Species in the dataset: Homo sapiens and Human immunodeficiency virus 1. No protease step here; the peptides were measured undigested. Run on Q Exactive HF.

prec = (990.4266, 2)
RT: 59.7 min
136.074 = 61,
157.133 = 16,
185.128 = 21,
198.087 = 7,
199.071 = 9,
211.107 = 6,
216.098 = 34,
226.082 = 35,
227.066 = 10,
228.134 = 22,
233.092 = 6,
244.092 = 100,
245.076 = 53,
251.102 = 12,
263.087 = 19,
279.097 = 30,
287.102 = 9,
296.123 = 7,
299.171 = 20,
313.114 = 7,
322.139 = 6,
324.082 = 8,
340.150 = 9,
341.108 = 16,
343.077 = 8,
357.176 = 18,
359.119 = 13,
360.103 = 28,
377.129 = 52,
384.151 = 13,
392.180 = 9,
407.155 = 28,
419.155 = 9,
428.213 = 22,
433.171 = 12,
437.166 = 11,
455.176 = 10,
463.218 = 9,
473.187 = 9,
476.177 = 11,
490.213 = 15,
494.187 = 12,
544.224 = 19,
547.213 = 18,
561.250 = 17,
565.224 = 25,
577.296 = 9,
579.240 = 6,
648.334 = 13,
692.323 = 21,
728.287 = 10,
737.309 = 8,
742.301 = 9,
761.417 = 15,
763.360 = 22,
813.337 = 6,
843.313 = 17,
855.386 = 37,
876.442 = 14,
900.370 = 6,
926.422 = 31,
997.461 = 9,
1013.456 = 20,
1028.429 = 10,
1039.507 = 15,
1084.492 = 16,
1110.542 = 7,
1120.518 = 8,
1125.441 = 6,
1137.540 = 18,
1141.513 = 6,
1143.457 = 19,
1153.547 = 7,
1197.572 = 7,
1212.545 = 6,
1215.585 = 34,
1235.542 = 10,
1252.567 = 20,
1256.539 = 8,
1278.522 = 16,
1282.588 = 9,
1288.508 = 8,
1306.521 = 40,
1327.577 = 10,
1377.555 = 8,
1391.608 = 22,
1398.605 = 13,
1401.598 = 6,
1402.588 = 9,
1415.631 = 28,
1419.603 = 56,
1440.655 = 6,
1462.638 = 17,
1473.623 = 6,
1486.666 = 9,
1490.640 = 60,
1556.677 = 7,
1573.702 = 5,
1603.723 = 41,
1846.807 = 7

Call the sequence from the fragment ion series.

Precursor (2+) at m/z 990.4266: neutral mass 1978.839 Da.

y series, reading in from the C-terminus, initial value water plus a proton (19.018):
y2 263.087: +244.069 = a gap that could be D + E, or M(+15.99) + P
y3 377.129: +114.042 = N
y4 490.213: +113.084 = L/I
y5 561.250: +71.037 = A
y? 1137.540: +576.290 = a stretch that the mass alone does not identify
y? 1252.567: +115.027 = D
y? 1415.631: +163.064 = Y
y? 1486.666: +71.035 = A
y? 1573.702: +87.036 = S
Subtract the last y ion from the whole peptide (MH+): 406.14 = a stretch that the mass alone does not identify

b series, reading in from the N-terminus, initial value a proton (1.007):
b2 279.097: +278.090 = a gap that could be D + Y, or F + M, or M + M(+15.99)
b3 407.155: +128.058 = Q
b4 494.187: +87.032 = S
b5 565.224: +71.037 = A
b6 728.287: +163.063 = Y
b7 843.313: +115.026 = D
b9 1028.429: +185.116 = a gap that could be G + K
b10 1143.457: +115.028 = D
b11 1306.521: +163.064 = Y
b12 1419.603: +113.082 = L/I
b13 1490.640: +71.037 = A
b14 1603.723: +113.083 = L/I
b16 1846.807: +243.084 = a gap that could be D + Q, or E + N, or G + W
Subtracting water and the last b ion from MH+: 115.03 = D

From b 1846.807, y 263.087 and the neutral mass: 129.04 = E

From these steps alone: [278.090]QSAYD[185.116]DYLALNED. Read L as L or I.

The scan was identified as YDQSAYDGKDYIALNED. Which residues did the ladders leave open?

The gap of 278.090 is YD, calculated 278.090.
The gap of 185.116 is GK, calculated 185.116.
Calculated mass 1978.843 Da; observed 1978.839 Da.

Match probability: 99%
Ions assigned: y2 = 263.087 | y3 = 377.129 | y4 = 490.213 | y5 = 561.250 | y10 = 1137.540 | y11 = 1252.567 | y12 = 1415.631 | y13 = 1486.666 | y14 = 1573.702 | b2 = 279.097 | b3 = 407.155 | b4 = 494.187 | b5 = 565.224 | b6 = 728.287 | b7 = 843.313 | b9 = 1028.429 | b10 = 1143.457 | b11 = 1306.521 | b12 = 1419.603 | b13 = 1490.640 | b14 = 1603.723 | b16 = 1846.807 | y2-H2O = 245.076 | y3-H2O = 359.119 | y3-NH3 = 360.103 | y4-NH3 = 473.187 | y5-NH3 = 544.224 | y10-NH3 = 1120.518 | y11-NH3 = 1235.542 | y12-NH3 = 1398.605 | y14-NH3 = 1556.677 | b4-H2O = 476.177 | b5-H2O = 547.213 | b10-H2O = 1125.441 | b11-H2O = 1288.508 | b12-H2O = 1401.598 | b12-NH3 = 1402.588 | b13-NH3 = 1473.623 | b13-NH3^2+ = 737.309 | a2 = 251.102 | a11 = 1278.522 | a12 = 1391.608 | a13 = 1462.638 | internal IA-CO = 157.133 | internal IA = 185.128 | internal QS-H2O = 198.087 | internal QS = 216.098 | internal LN = 228.134 | internal DQ = 244.092 | internal ALN = 299.171 | internal SAY = 322.139 | internal LNE = 357.176 | internal DYI = 392.180 | internal ALNE = 428.213 | internal SAYD = 437.166 | internal DYIA = 463.218 | immonium Y = 136.074